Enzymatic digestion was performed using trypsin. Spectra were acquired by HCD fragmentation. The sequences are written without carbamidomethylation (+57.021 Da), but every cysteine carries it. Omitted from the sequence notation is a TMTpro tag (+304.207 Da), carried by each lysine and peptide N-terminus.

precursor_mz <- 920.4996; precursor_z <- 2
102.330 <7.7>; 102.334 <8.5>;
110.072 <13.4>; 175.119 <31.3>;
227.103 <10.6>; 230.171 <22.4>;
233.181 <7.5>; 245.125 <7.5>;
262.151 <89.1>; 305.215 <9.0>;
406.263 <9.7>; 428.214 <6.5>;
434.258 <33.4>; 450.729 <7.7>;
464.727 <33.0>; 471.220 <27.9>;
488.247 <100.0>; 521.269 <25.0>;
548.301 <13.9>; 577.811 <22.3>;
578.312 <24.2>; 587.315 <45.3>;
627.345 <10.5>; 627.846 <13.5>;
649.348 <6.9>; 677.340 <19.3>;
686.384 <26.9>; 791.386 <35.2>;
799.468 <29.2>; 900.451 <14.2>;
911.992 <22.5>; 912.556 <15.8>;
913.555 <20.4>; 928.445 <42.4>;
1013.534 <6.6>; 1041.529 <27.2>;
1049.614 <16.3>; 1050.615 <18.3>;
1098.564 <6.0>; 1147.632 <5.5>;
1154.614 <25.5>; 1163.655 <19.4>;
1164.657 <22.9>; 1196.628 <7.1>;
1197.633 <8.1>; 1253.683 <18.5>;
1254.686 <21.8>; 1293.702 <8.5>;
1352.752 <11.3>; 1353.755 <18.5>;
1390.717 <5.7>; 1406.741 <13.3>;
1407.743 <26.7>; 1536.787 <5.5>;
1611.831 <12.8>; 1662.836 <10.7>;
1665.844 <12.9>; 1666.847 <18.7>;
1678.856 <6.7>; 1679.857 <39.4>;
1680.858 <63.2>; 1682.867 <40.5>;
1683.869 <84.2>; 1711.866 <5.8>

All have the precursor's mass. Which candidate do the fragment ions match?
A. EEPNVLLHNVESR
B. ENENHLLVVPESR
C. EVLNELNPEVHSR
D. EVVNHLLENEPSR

ENENHLLVVPESR, candidate B.

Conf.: 0.99
Ion assignments: 110.07 [immonium H]; 175.12 [y1]; 227.10 [int PE]; 245.13 [y2-NH3]; 262.15 [y2]; 305.22 [intact tag]; 406.26 [a1]; 434.26 [b1]; 471.22 [y4-NH3]; 488.25 [y4]; 521.27 [b6++]; 548.30 [b2]; 577.81 [b7++]; 578.31 [b7++ isotope]; 587.32 [y5]; 627.35 [b8++]; 627.85 [b8++ isotope]; 649.35 [a3]; 677.34 [b3]; 686.38 [y6]; 791.39 [b4]; 799.47 [y7]; 900.45 [a5]; 911.99 [precursor-NH3++]; 912.56 [y8]; 928.45 [b5]; 1013.53 [a6]; 1041.53 [b6]; 1049.61 [y9]; 1050.62 [y9 isotope]; 1154.61 [b7]; 1163.66 [y10]; 1164.66 [y10 isotope]; 1253.68 [b8]; 1254.69 [b8 isotope]; 1352.75 [b9]; 1353.76 [b9 isotope]; 1406.74 [y12]